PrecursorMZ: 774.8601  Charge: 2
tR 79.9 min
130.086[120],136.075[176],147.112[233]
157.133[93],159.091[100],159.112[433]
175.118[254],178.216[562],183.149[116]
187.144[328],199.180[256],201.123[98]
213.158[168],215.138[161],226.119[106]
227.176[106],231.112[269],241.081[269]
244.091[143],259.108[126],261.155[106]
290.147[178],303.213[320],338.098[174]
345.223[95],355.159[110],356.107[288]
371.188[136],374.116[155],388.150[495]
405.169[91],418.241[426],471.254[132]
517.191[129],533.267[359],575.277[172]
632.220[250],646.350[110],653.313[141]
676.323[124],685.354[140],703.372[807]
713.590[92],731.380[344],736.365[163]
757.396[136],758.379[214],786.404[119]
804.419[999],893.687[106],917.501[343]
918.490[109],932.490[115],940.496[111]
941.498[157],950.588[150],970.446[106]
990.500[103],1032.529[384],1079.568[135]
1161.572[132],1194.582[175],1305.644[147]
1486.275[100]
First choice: [Glu->pyro-Glu]-EFEEDLTGIDDRK
Probability correct: 0.75
Other contenders: none close
Measured neutral mass: 1547.706 Da
Peak labels: 147.11 = y1 +K, 303.21 = y2 +R, 418.24 = y3 +D, 533.27 = y4 +D, 646.35 = y5 +I, 703.37 = y6 +G, 804.42 = y7 +T, 917.50 = y8 +L, 1032.53 = y9 +D, 1161.57 = y10 +E, 259.11 = b2 +[Glu->pyro-Glu]-EF, 388.15 = b3 +E, 517.19 = b4 +E, 632.22 = b5 +D, 130.09 = y1-NH3, 786.40 = y7-H2O, 231.11 = a2, 187.14 = internal LT-CO, 215.14 = internal LT, 356.11 = internal EED-H2O, 374.12 = internal EED

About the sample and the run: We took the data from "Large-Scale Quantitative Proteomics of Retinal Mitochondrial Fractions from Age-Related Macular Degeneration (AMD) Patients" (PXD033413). The origin of the sample is Homo sapiens. Conditions of this sample: material: retinal pigment epithelium, organelle-enriched fraction; clinical group: no AMD (Minnesota Grading System stage 1). Protease: trypsin. Measured on Orbitrap Fusion Lumos.